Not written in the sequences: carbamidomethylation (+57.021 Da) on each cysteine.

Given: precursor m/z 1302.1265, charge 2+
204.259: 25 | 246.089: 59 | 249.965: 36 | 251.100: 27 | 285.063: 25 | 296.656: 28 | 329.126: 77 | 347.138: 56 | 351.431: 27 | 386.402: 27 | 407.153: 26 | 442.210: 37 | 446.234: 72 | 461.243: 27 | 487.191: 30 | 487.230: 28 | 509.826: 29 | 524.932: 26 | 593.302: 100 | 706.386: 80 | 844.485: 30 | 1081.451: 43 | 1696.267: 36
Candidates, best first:
1. MNTINEYLSLEEFEAIIFGNQK	about even
Ion assignments: b2+ (246.089) | b3-H2O+ (329.126) | b3+ (347.138) | int(NEY) (407.153) | b4-H2O+ (442.210) | y4+ (446.234) | y5+ (593.302) | y6+ (706.386)

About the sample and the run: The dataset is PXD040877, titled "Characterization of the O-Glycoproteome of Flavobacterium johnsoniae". The sample was taken from Flavobacterium johnsoniae UW101. Conditions of this sample: strain: UW101; material: soluble fraction; extract: SDS-PAGE gel bands, trypsin digest. Proteins were digested with trypsin. What were the spectra measured on? Orbitrap Fusion Lumos.